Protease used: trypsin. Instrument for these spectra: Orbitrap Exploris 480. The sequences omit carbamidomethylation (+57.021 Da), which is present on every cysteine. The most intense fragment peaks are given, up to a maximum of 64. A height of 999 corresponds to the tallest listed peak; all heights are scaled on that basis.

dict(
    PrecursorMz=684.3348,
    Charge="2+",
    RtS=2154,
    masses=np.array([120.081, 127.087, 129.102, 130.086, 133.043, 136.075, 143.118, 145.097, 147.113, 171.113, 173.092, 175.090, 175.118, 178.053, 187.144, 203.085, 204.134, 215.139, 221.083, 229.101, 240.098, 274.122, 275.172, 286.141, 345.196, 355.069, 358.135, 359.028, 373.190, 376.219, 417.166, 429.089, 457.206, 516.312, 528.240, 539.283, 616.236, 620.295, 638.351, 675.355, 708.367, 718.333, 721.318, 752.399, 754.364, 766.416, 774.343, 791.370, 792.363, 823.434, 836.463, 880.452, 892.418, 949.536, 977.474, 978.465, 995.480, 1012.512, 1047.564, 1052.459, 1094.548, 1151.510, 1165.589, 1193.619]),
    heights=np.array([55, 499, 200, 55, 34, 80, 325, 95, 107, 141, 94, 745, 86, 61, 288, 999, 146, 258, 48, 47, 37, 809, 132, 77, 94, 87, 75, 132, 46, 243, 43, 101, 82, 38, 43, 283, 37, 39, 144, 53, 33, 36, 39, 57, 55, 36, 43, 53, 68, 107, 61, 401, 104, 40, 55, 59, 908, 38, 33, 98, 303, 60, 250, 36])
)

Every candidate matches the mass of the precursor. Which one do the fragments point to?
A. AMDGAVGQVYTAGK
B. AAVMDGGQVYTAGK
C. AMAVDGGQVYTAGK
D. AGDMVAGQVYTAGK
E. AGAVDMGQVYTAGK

C, which is AMAVDGGQVYTAGK. Matched ions (b and y): 10 for A, 11 for B, 15 for C, 9 for D and 9 for E.

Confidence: very strong, 99%
Matched peaks: 129.10: y1-H2O, 130.09: y1-NH3, 136.08: immonium Y, 143.12: internal AV-CO, 145.10: internal TA-CO, 147.11: y1, 171.11: internal AV, 173.09: internal TA, 175.09: a2, 203.09: b2, 204.13: y2, 274.12: b3, 275.17: y3, 286.14: internal AVD, 345.20: a4, 358.14: internal DGGQ, 373.19: b4, 376.22: y4, 539.28: y5, 638.35: y6, 766.42: y7, 823.43: y8, 880.45: y9, 977.47: y10-H2O, 995.48: y10, 1094.55: y11, 1165.59: y12